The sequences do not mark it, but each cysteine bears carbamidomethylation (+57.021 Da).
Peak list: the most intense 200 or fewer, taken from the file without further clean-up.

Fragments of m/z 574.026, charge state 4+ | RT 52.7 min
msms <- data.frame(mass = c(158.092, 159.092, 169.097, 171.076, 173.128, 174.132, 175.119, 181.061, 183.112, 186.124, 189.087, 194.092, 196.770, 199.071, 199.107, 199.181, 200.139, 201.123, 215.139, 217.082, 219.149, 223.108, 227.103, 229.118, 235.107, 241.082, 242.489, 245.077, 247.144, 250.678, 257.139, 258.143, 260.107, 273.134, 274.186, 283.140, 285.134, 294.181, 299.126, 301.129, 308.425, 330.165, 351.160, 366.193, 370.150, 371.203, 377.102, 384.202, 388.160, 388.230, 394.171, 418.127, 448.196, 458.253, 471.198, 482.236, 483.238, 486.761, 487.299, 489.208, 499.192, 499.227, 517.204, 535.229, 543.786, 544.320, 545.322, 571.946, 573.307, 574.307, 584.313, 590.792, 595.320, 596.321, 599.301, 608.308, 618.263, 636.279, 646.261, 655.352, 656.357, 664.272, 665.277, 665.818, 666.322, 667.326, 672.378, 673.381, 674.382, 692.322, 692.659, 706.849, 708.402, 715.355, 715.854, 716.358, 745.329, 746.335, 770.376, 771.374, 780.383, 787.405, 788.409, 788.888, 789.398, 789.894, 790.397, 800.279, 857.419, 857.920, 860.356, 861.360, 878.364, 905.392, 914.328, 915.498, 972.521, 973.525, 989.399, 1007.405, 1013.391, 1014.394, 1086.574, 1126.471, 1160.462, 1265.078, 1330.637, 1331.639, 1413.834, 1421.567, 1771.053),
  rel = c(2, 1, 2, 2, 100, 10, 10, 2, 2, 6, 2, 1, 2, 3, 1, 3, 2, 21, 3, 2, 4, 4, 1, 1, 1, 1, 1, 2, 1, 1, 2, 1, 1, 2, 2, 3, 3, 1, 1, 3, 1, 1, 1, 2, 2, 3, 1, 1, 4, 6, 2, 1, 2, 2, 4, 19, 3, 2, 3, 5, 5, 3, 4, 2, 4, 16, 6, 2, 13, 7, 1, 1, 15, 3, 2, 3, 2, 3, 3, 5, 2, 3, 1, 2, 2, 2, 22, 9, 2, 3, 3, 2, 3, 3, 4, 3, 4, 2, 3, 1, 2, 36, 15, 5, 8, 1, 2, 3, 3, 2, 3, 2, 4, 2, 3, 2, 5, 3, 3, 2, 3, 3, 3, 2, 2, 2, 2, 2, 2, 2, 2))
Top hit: SLESYHFVDENGKDQGVNVR [secure]
Modified residues: none; Elemental formula: C98H149N29O35; Matched intensity: 70%; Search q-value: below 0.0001; Species: Dicentrarchus labrax; Neutral mass: 2292.075 Da
Matched peaks: y1-17 = 158.09, a2 = 173.13, a2 isotope = 174.13, y1 = 175.12, b2-18 = 183.11, int(GK) = 186.12, int(ES-28) = 189.09, int(ES-18) = 199.07, b2 = 201.12, int(ES) = 217.08, int(FV-28) = 219.15, int(DE) = 245.08, int(FV) = 247.14, int(HF-28) = 257.14, int(YH-28) = 273.13, y2 = 274.19, int(HF) = 285.13, int(YH) = 301.13, b3 = 330.17, int(SYH-18) = 370.15, y3-17 = 371.20, int(HFV) = 384.20, int(SYH) = 388.16, y3 = 388.23, int(YHF) = 448.20, y8^2+ = 458.25, b8^2+ = 482.24, y9^2+ = 486.76, y4 = 487.30, int(HFVD) = 499.23, int(ESYH) = 517.20, int(SYHF) = 535.23, y10^2+ = 543.79, y5 = 544.32, y5 isotope = 545.32, y15^3+ = 571.95, y11-18^2+ = 599.30, y11^2+ = 608.31, y6-17 = 655.35, y6-17 isotope = 656.36, y12^2+ = 665.82, y12^2+ isotope = 666.32, y6 = 672.38, y6 isotope = 673.38, y6 2nd isotope = 674.38, y13-17^2+ = 706.85, y13^2+ = 715.36, y13^2+ isotope = 715.85, y13^2+ 2nd isotope = 716.36, b13-17^2+ = 745.33, y7-17 = 770.38, y7-17 isotope = 771.37, y14-17^2+ = 780.38, y7 = 787.41, y7 isotope = 788.41, y14^2+ = 788.89, y15^2+ = 857.42, y15^2+ isotope = 857.92, y8 = 915.50, y9 = 972.52, y9 isotope = 973.53, y10 = 1086.57, y12 = 1330.64, y12 isotope = 1331.64

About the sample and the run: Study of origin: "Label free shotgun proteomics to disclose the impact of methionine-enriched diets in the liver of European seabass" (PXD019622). The sample was obtained from Dicentrarchus labrax. Sample details: material: liver; time: 85 days of feeding. The proteins underwent trypsin digestion. The instrument used was Q Exactive.